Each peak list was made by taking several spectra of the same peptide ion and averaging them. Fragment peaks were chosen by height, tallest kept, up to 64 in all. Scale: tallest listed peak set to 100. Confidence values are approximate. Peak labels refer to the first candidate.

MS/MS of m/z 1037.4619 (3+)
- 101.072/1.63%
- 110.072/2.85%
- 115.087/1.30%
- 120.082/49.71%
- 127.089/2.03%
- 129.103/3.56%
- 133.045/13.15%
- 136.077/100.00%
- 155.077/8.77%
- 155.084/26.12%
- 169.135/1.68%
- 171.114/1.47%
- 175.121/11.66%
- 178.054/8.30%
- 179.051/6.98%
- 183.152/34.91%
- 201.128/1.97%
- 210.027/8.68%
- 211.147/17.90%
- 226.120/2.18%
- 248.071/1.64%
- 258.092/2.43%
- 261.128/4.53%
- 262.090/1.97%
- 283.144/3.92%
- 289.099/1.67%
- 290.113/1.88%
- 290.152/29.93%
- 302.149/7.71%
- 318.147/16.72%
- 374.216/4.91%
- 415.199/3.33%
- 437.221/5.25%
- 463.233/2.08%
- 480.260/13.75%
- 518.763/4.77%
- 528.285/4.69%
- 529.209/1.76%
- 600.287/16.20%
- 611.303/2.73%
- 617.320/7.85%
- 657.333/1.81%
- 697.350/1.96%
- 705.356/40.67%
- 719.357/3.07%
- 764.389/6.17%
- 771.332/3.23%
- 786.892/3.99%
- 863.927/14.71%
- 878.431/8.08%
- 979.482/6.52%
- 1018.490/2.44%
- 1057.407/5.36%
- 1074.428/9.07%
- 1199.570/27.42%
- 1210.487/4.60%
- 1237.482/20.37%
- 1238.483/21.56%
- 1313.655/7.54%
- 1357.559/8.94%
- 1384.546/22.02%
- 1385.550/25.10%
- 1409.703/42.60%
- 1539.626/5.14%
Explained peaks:
110.072	immonium H
120.082	immonium F
127.089	int PG-CO
133.045	immonium C(cam)
136.077	immonium Y
155.084	int PG
175.121	y1
183.152	int PI-CO
211.147	int PI
261.128	int YP
283.144	b2-NH3
302.149	int FPG
318.147	int PGY
374.216	int YPI
415.199	int PGYP
463.233	b3
480.260	y4
528.285	int PGYPI
600.287	y10 2+
617.320	y5
705.356	y12 2+
764.389	y6
786.892	y13 2+
863.927	y15 2+
878.431	y7
979.482	y8
1018.490	y9-H2O
1074.428	b8
1199.570	y10
1237.482	b9
1238.483	b9 iso1
1384.546	b10
1385.550	b10 iso1
1409.703	y12
Putative IDs:
#1 [+42.0106]-TRYFC[+57.0215]C[+57.0215]GSYFPGYPIYGTNFHGTFR	firm
Modifications: acetylation on the N-terminus, carbamidomethylation on C5 and carbamidomethylation on C6 | Formula: C145H192N36O38S2 | Theoretical neutral mass: 3109.3640 Da | Share of listed intensity explained: 81% | Backbone bonds with an ion: 13 of 24

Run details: Organism of origin: Homo sapiens. The experiment used HCD for fragmentation.